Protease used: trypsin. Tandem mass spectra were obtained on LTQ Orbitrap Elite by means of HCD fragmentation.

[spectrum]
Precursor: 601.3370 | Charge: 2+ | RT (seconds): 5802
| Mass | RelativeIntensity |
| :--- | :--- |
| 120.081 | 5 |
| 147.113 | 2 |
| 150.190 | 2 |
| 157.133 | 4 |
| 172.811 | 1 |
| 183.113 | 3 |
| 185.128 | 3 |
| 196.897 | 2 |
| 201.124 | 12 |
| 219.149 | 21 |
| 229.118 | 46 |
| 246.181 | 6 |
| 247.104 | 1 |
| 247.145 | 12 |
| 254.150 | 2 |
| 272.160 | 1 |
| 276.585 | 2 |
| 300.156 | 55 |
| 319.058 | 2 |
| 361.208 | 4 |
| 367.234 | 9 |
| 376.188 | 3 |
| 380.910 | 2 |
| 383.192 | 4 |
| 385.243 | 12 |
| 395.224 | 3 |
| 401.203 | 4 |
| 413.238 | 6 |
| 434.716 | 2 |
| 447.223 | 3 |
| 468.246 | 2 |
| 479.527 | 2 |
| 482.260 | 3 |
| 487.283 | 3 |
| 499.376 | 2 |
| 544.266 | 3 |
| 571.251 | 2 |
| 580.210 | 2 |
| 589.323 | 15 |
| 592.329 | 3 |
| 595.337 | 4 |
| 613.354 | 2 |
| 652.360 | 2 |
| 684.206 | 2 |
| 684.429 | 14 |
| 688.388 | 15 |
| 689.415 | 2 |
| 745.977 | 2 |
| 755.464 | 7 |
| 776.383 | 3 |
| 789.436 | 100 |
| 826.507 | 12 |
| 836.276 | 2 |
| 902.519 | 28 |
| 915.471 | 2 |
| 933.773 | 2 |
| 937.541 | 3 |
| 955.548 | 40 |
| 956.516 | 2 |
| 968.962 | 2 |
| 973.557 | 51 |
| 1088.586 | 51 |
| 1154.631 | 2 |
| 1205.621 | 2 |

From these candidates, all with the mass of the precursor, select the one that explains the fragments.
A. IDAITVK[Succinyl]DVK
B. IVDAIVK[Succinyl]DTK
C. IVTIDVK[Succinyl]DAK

Candidate A: IDAITVK[Succinyl]DVK. b and y ions with a match: 15 for A, 2 for B and 2 for C.

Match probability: 99%
Fragment annotation: 147.113 -> y1; 157.133 -> internal AI-CO; 185.128 -> internal AI; 201.124 -> a2; 229.118 -> b2; 246.181 -> y2; 272.160 -> a3; 300.156 -> b3; 361.208 -> y3; 385.243 -> a4; 395.224 -> y6++; 401.203 -> internal DAIT; 413.238 -> b4; 487.283 -> y8++; 589.323 -> y4; 592.329 -> parent-H2O++; 595.337 -> b6-H2O; 613.354 -> b6; 688.388 -> y5; 789.436 -> y6; 902.519 -> y7; 955.548 -> y8-H2O; 973.557 -> y8; 1088.586 -> y9